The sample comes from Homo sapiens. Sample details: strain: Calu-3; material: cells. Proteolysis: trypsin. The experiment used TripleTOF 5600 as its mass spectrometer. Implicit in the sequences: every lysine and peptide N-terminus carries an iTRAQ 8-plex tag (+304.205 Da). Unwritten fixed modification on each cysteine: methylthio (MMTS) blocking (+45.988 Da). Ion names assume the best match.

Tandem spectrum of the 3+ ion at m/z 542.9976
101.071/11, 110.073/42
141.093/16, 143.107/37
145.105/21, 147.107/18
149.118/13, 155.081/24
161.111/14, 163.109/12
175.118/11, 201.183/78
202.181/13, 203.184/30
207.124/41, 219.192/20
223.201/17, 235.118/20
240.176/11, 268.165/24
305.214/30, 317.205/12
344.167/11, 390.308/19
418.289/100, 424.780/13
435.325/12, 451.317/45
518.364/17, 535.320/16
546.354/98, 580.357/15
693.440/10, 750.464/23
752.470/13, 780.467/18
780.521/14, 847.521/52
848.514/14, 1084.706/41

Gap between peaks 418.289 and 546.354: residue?
A difference of 128.065 is observed; it matches glutamine (Q), residue mass 128.059.

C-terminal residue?
Lysine, K.

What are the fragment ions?
y1 at 451.317 | y2 at 580.357 | y3 at 693.440 | y4 at 750.464 | y5 at 847.521 | b1 at 418.289 | b2 at 546.354 | b4 at 780.467 | a1 at 390.308 | a2 at 518.364 | a4 at 752.470 | internal-PG at 155.081 | internal-PH-CO at 207.124 | internal-PH at 235.118 | internal-PGL at 268.165 | imm Q at 101.071 | imm H at 110.073 | cleaved tag at 305.214

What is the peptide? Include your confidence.
LQPHPGLEK
Posterior probability: 0.99